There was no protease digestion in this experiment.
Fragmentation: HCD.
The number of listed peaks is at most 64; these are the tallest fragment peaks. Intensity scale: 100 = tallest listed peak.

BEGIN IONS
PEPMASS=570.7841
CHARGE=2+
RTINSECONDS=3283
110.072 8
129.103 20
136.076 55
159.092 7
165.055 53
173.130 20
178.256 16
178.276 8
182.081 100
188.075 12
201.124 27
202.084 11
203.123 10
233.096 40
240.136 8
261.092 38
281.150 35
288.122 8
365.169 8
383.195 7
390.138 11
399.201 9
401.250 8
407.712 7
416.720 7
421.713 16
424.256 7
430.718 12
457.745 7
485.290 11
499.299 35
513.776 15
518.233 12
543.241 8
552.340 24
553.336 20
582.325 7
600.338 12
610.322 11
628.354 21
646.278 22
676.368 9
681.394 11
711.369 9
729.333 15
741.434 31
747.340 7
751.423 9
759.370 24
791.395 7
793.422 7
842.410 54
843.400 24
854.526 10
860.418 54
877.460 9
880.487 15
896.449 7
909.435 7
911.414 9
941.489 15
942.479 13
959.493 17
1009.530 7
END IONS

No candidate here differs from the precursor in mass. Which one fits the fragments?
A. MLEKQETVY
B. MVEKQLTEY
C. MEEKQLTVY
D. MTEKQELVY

Option C, MEEKQLTVY. Per candidate, the matched b and y ions number 8 for A, 3 for B, 13 for C and 8 for D.

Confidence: secure
Peak labels:
  136.076 imm. Y
  173.130 int TV-CO
  182.081 y1
  201.124 int TV
  233.096 a2
  261.092 b2
  281.150 y2
  390.138 b3
  421.713 b7-H2O^2
  430.718 b7^2
  518.233 b4
  646.278 b5
  751.423 y6
  759.370 b6
  842.410 b7-H2O
  843.400 b7-NH3
  860.418 b7
  880.487 y7
  941.489 b8-H2O
  942.479 b8-NH3
  959.493 b8
  1009.530 y8